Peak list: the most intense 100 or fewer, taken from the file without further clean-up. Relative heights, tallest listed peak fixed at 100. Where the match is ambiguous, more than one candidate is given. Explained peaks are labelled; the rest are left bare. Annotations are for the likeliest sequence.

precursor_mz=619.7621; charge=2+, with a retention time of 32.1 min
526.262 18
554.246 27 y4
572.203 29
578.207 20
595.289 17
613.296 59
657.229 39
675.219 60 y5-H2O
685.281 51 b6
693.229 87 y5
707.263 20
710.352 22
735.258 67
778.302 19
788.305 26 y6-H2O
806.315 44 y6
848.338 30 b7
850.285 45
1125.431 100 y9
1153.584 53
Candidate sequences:
- IGFDLDYDEK, carrying an aluminium ion in place of three protons (+23.958 Da) at an undetermined site (90%)
Observed mass: 1237.510 Da

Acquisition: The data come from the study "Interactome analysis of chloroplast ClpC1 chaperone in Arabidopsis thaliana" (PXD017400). Biological source: Arabidopsis thaliana. Sample details: material: rosette leaf, StrepTactin affinity eluate. The protease used was trypsin. Acquisition instrument: Q Exactive.